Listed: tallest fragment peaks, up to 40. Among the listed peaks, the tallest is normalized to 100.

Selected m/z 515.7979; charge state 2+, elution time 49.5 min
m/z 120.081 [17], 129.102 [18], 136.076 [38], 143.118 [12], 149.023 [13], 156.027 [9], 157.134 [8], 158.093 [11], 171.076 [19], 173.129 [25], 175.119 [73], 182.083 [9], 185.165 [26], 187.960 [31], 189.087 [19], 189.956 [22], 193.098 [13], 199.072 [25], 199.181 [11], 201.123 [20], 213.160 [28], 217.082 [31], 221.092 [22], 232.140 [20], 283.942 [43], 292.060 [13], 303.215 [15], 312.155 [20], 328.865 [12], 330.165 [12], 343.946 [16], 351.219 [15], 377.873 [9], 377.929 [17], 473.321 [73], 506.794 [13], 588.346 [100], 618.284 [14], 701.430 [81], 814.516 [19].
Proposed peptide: ESLLDGLKR
Match probability: 99%
Mods: none
Molecular formula: C44H79N13O15
Theoretical neutral mass: 1029.5819 Da
Explained intensity: 56%
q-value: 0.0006
Protein: Adenosylhomocysteinase (PTSG_01184, F2U121)
Location: 198-206
Species: Salpingoeca rosetta
Measured neutral mass: 1029.581 Da
Peak labels:
  175.12 y1
  303.22 y2
  473.32 y4
  588.35 y5
  701.43 y6
  351.22 y6^2+
  814.52 y7
  217.08 b2
  330.17 b3
  158.09 y1-NH3
  199.07 b2-H2O
  312.16 b3-H2O
  189.09 a2
  506.79 p-H2O^2+
  173.13 internal SL-CO
  201.12 internal SL

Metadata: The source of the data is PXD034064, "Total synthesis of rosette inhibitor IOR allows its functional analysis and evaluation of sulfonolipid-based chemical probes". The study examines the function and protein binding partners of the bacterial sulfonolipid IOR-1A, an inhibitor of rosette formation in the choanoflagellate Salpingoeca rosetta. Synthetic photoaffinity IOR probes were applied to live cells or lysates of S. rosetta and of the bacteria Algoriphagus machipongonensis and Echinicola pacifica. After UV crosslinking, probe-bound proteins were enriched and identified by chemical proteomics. Photoaffinity probe (7.5 µM) labelling with UV crosslinking, then click chemistry to biotin-TAMRA. Streptavidin enrichment with on-bead trypsin/Lys-C digestion, or in-gel digestion. Nano-LC on a 50 cm C18 column, DDA on Q Exactive Plus/HF. Cleavage enzyme: trypsin.